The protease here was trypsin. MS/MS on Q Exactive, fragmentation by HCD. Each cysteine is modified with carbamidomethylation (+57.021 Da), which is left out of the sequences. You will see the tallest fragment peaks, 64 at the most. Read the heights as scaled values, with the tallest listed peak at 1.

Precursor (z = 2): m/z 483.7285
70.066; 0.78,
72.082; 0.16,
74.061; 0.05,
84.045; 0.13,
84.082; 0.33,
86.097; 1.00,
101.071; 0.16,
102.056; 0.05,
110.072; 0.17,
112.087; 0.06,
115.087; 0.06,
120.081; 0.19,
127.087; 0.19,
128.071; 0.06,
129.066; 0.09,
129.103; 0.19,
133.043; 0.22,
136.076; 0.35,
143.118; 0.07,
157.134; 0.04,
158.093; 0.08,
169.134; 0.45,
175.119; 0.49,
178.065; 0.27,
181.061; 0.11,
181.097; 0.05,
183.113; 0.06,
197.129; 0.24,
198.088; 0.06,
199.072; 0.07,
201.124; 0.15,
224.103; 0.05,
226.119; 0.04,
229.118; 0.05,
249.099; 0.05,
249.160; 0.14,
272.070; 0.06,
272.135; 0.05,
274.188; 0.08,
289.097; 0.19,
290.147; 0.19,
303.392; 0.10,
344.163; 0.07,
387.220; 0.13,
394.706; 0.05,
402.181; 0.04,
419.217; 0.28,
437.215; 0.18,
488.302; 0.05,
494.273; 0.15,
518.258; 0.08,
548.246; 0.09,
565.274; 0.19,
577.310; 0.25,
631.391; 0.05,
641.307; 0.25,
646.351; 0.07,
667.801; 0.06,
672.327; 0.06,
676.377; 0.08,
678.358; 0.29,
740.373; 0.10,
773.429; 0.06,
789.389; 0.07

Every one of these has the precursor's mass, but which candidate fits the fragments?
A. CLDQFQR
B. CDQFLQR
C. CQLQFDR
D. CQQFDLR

The answer is C. Matched fragment ions of the b and y series: 1 for A, 1 for B, 7 for C and 3 for D.

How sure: 0.98
Fragment annotation:
ion	m/z
imm. L/I	86.10
y1	175.12
y5	678.36
a1	133.04
imm. F	120.08
y4	565.27
y2	290.15
b2	289.10
y3	437.22
imm. Q	101.07
imm. Q-NH3	84.05
y4-NH3	548.25
y1-NH3	158.09
y6-NH3	789.39
b2-NH3	272.07
imm. R-NH3	112.09
y2-H2O	272.14
y6-H2O^2+	394.71
b3	402.18